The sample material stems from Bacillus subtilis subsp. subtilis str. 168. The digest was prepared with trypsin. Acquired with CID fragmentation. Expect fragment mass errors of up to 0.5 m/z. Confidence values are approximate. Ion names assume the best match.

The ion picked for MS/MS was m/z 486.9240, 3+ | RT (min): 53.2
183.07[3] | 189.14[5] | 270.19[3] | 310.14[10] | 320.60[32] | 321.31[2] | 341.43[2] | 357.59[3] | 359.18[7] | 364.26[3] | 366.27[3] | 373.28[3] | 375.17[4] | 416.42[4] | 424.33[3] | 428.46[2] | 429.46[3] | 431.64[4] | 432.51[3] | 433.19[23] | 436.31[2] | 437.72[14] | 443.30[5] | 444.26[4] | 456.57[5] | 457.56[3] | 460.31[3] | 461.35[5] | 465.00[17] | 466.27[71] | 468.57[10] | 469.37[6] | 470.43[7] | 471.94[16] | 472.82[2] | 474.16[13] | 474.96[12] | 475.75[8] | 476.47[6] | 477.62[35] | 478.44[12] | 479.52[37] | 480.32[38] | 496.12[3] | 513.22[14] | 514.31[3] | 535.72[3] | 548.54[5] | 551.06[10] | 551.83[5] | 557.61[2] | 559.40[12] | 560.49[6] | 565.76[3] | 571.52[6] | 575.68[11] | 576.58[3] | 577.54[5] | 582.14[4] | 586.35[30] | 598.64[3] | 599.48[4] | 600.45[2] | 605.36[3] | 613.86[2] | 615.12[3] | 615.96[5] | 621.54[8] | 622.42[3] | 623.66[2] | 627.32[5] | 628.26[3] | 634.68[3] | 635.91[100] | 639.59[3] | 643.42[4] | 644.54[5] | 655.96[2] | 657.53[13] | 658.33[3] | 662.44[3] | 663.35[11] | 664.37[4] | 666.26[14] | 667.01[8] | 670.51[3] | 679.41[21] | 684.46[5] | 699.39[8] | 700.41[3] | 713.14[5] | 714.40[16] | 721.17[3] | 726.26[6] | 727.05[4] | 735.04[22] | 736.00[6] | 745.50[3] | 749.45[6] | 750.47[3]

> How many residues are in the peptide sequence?
Length: 12 residues.

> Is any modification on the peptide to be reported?
No, none to report.

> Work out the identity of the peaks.
551.06 is y4, 714.40 is y5, 586.35 is y9^2+, 635.91 is y10^2+, 679.41 is y11^2+, 189.14 is b2, 745.50 is b7

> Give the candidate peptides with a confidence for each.
#1 TSVTRSIYEQFK	95%

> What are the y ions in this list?
y4, y5, y9, y10 and y11.